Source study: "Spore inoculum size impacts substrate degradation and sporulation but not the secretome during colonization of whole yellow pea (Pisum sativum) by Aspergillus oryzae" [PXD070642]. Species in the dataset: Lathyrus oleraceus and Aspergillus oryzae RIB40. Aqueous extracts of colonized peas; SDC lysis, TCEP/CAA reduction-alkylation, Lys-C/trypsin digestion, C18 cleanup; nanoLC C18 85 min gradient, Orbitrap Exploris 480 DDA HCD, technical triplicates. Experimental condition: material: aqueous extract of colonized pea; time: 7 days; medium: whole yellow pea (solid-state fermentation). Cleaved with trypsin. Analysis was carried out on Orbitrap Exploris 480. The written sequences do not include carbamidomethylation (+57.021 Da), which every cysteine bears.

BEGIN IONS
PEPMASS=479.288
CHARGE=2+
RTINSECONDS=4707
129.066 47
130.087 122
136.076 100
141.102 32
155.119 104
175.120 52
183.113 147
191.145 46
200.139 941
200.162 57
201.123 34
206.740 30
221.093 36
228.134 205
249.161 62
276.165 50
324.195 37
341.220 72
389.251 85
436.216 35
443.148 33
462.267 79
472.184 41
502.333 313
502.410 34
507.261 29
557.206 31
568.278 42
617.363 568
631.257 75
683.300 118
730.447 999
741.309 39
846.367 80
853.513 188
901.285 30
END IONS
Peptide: NLLDLLTR
Match confidence: 99%
Calculated monoisotopic mass: 956.5655 Da | Backbone bonds with an ion: 6 of 7 | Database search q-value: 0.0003 | Protein match: DNA, SC011 (AO090011000066, Q2U1E1) | Residues: 180-187
Fragment annotation: {"175.120": "y1", "200.139": "a2", "228.134": "b2", "276.165": "y2", "324.195": "b3-NH3", "341.220": "b3", "389.251": "y3", "502.333": "y4", "617.363": "y5", "730.447": "y6"}